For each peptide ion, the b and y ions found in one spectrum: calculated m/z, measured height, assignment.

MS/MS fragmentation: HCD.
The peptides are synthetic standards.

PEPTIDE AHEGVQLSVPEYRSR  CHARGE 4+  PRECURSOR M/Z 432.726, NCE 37
Mz 175.119 Int 58 <y1>
Mz 209.103 Int 305 <b2>
Mz 262.151 Int 43 <y2>
Mz 269.808 Int 16 <y6+++>
Mz 291.161 Int 278 <y4++>
Mz 311.651 Int 7 <b6++>
Mz 338.146 Int 155 <b3>
Mz 355.683 Int 28 <y5++>
Mz 395.167 Int 248 <b4>
Mz 404.209 Int 1000 <y6++>
Mz 453.743 Int 139 <y7++>
Mz 494.236 Int 313 <b5>
Mz 497.259 Int 394 <y8++>
Mz 553.801 Int 199 <y9++>
Mz 581.315 Int 45 <y4>
Mz 622.294 Int 146 <b6>
Mz 710.358 Int 28 <y5>
Mz 735.378 Int 9 <b7>
Mz 807.411 Int 208 <y6>
Mz 906.479 Int 5 <y7>
Mz 993.511 Int 6 <y8>

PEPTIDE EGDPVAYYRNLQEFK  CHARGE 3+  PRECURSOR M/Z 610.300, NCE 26
Mz 147.113 Int 30 <y1>
Mz 294.181 Int 81 <y2>
Mz 302.098 Int 34 <b3>
Mz 423.224 Int 7 <y3>
Mz 467.759 Int 9 <y7++>
Mz 549.291 Int 149 <y8++>
Mz 630.822 Int 349 <y9++>
Mz 666.341 Int 1000 <y10++>
Mz 715.875 Int 212 <y11++>
Mz 764.401 Int 505 <y12++>
Mz 821.915 Int 72 <y13++>
Mz 850.426 Int 60 <y14++>
Mz 1097.574 Int 8 <y8>

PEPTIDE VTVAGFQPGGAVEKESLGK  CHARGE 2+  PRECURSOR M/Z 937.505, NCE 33
Mz 147.113 Int 24 <y1>
Mz 201.123 Int 107 <b2>
Mz 204.134 Int 71 <y2>
Mz 300.192 Int 46 <b3>
Mz 317.218 Int 30 <y3>
Mz 371.229 Int 65 <b4>
Mz 404.250 Int 49 <y4>
Mz 428.250 Int 30 <b5>
Mz 533.293 Int 47 <y5>
Mz 575.319 Int 42 <b6>
Mz 586.320 Int 178 <y12++>
Mz 650.349 Int 13 <y13++>
Mz 661.388 Int 83 <y6>
Mz 703.377 Int 34 <b7>
Mz 752.394 Int 41 <y15++>
Mz 779.399 Int 26 <b16++>
Mz 787.912 Int 63 <y16++>
Mz 790.430 Int 74 <y7>
Mz 837.446 Int 47 <y17++>
Mz 887.970 Int 24 <y18++>
Mz 889.499 Int 50 <y8>
Mz 960.536 Int 12 <y9>
Mz 1017.557 Int 50 <y10>
Mz 1074.579 Int 68 <y11>
Mz 1084.579 Int 9 <b12>
Mz 1171.632 Int 1000 <y12>
Mz 1299.690 Int 43 <y13>
Mz 1446.759 Int 41 <y14>
Mz 1503.780 Int 86 <y15>
Mz 1574.817 Int 33 <y16>

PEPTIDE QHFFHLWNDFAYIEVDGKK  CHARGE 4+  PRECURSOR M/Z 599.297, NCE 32
Mz 147.113 Int 69 <y1>
Mz 166.618 Int 7 <y3++>
Mz 266.125 Int 49 <b2>
Mz 273.666 Int 41 <y5++>
Mz 275.208 Int 47 <y2>
Mz 332.229 Int 302 <y3>
Mz 338.187 Int 22 <y6++>
Mz 349.164 Int 28 <b5++>
Mz 394.729 Int 106 <y7++>
Mz 413.193 Int 11 <b3>
Mz 447.256 Int 322 <y4>
Mz 476.261 Int 76 <y8++>
Mz 498.746 Int 10 <b7++>
Mz 511.779 Int 19 <y9++>
Mz 546.325 Int 489 <y5>
Mz 555.767 Int 32 <b8++>
Mz 560.262 Int 20 <b4>
Mz 585.314 Int 9 <y10++>
Mz 613.281 Int 343 <b9++>
Mz 642.827 Int 6 <y11++>
Mz 675.367 Int 1000 <y6>
Mz 686.815 Int 266 <b10++>
Mz 688.320 Int 8 <b16+++>
Mz 697.320 Int 35 <b5>
Mz 722.333 Int 462 <b11++>
Mz 788.451 Int 479 <y7>
Mz 792.888 Int 7 <y13++>
Mz 803.865 Int 82 <b12++>
Mz 810.405 Int 44 <b6>
Mz 951.515 Int 199 <y8>
Mz 996.484 Int 25 <b7>
Mz 1022.552 Int 63 <y9>
Mz 1225.554 Int 7 <b9>
Mz 1443.659 Int 16 <b11>

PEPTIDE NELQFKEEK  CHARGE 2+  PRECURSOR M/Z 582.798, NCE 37
Mz 147.113 Int 241 <y1>
Mz 244.093 Int 1000 <b2>
Mz 340.684 Int 6 <y5++>
Mz 357.177 Int 284 <b3>
Mz 404.714 Int 23 <y6++>
Mz 405.198 Int 271 <y3>
Mz 461.256 Int 74 <y7++>
Mz 485.235 Int 35 <b4>
Mz 525.777 Int 32 <y8++>
Mz 533.293 Int 282 <y4>
Mz 632.304 Int 17 <b5>
Mz 680.361 Int 386 <y5>
Mz 808.420 Int 183 <y6>
Mz 889.441 Int 30 <b7>
Mz 921.504 Int 230 <y7>
Mz 1018.484 Int 12 <b8>
Mz 1050.547 Int 21 <y8>

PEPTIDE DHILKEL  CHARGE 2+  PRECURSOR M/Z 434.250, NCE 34
Mz 132.102 Int 138 <y1>
Mz 240.134 Int 55 <b4++>
Mz 253.093 Int 1000 <b2>
Mz 261.145 Int 19 <y2>
Mz 304.182 Int 7 <b5++>
Mz 366.177 Int 571 <b3>
Mz 368.703 Int 113 <b6++>
Mz 376.737 Int 93 <y6++>
Mz 389.239 Int 172 <y3>
Mz 479.261 Int 156 <b4>
Mz 502.324 Int 96 <y4>
Mz 607.356 Int 22 <b5>
Mz 615.408 Int 53 <y5>
Mz 736.399 Int 39 <b6>